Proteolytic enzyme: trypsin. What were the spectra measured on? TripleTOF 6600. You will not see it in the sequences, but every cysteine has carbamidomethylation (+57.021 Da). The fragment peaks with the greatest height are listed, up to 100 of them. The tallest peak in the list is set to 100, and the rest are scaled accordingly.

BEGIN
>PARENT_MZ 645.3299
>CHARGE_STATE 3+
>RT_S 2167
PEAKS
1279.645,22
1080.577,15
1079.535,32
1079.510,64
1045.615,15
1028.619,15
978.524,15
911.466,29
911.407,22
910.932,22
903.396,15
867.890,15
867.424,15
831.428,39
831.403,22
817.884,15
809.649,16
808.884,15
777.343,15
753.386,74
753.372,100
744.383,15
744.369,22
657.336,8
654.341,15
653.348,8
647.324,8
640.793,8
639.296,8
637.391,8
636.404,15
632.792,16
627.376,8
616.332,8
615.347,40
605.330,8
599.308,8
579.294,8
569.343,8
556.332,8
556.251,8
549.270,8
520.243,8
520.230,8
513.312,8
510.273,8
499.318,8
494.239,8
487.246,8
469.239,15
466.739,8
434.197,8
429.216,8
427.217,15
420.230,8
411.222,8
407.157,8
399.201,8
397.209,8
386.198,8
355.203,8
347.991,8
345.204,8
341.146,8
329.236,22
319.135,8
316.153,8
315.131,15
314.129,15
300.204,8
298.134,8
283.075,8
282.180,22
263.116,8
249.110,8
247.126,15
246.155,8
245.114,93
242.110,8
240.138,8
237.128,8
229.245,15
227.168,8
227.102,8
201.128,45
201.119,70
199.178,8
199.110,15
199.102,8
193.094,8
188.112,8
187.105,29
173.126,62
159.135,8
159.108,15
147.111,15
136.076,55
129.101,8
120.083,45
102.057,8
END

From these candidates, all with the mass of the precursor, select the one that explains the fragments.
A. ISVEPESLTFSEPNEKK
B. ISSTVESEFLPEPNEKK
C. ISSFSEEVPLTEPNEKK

ISVEPESLTFSEPNEKK, option A.

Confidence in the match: 99%
Peak annotations: 102.06 is Imm-E, 120.08 is Imm-F, 129.10 is y1-H2O, 147.11 is y1, 173.13 is a2, 201.12 is b2, 282.18 is b3-H2O, 298.13 is int. SVE-H2O, 314.13 is int. PES, 316.15 is int. SVE, 341.15 is int. EPN, 411.22 is b4-H2O, 427.22 is int. PESL, 429.22 is b4, 469.24 is int. PNEK, 615.35 is y5, 744.37 is y13-H2O++, 744.38 is y6, 753.37 is y13++, 808.88 is y14-H2O++, 817.88 is y14++, 831.43 is y7, 867.42 is y15++, 910.93 is y16++, 978.52 is y8, 1079.54 is y9, 1279.65 is y11